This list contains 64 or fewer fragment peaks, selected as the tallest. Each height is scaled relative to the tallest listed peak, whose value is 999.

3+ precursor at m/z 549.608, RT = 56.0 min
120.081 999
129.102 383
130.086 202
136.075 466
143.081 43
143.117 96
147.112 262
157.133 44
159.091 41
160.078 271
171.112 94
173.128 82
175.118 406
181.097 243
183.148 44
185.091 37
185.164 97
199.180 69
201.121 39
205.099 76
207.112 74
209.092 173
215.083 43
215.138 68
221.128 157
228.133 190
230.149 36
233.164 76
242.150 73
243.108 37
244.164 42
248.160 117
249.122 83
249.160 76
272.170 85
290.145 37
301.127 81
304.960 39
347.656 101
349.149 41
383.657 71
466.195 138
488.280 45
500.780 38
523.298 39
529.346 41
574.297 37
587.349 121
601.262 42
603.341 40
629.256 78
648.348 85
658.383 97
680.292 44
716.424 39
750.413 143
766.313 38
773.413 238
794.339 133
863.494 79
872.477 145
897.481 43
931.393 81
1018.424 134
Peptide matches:
1. QPEEYHFLNQITK - almost certain
Modified residues: none
Theoretical neutral mass: 1645.8100 Da
Explained intensity: 43%
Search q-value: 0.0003
From protein: Unconventional myosin-IXa (Myo9a, Q8C170)
Residues: 357-369
Measured neutral mass: 1645.802 Da
Identified fragments: y1 147.112; y2 248.160; y5 603.341; y6 716.424; y7 863.494; y8 2+ 500.780; b7 931.393; b7 2+ 466.195; y1-H2O 129.102; y1-NH3 130.086; y2-H2O 230.149; b2-NH3 209.092; b5-H2O 629.256; b6-H2O 766.313; b6-H2O 2+ 383.657; imm F 120.081; imm Y 136.075

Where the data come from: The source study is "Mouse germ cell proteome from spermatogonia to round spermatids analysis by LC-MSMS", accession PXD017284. Sampled organism(s): Mus musculus. Digestion: trypsin. MS instrument: Q Exactive HF | fragmentation: HCD.